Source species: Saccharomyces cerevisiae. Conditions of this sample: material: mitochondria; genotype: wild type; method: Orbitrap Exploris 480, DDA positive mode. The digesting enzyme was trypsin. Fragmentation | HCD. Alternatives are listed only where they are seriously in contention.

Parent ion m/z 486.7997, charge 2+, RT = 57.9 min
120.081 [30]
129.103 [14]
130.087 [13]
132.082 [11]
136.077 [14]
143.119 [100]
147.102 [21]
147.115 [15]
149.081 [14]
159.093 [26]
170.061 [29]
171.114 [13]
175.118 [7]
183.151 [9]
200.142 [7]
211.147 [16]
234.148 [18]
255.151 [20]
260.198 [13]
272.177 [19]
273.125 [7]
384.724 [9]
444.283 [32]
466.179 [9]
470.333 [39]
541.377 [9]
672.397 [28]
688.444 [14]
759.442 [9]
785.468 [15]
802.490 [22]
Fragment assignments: 120.08 (imm(F)), 129.10 (y1-18), 130.09 (y1-17), 143.12 (a2), 147.12 (y1), 171.11 (b2), 183.15 (int(PI-28)), 211.15 (int(PI)), 260.20 (y2), 470.33 (y4), 541.38 (y5), 688.44 (y6), 785.47 (y7-17), 802.49 (y7)
Sequence: GINFAPILK (confidence 99%)
Modifications: none
Elemental formula: C47H77N11O11
Share of listed intensity explained: 53%
Cleavages seen: 6 of 8
Taxon: Saccharomyces cerevisiae
Order taken from the database: G1-I2, P6-I7